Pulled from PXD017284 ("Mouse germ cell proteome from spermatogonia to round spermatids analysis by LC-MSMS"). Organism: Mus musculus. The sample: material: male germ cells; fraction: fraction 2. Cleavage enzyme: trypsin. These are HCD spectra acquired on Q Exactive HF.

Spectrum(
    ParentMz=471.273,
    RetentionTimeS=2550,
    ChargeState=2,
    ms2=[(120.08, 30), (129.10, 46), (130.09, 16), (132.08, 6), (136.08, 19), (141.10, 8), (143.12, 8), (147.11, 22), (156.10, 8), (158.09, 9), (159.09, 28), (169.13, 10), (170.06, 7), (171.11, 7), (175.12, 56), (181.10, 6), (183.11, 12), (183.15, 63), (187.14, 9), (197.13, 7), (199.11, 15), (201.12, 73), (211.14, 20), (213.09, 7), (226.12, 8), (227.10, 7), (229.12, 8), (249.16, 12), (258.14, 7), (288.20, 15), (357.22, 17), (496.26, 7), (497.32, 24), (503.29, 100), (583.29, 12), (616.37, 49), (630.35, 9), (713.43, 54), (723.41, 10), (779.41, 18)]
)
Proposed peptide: DIPLGATVR
Assignment confidence: very strong
Mods: none
Chemical formula: C41H72N12O13
Intensity explained: 55%
Bond coverage: 4 of 8
Taxon: Mus musculus
Residues whose order the peaks leave open: D1-I2, G5-V8
Interpreted peaks: 143.12 (int(LG-CO)); 158.09 (y1-NH3); 171.11 (int(LG)); 175.12 (y1); 183.15 (int(IP-CO)); 201.12 (a2); 211.14 (int(IP)); 229.12 (b2); 357.22 (y7^2); 503.29 (y5); 616.37 (y6); 713.43 (y7)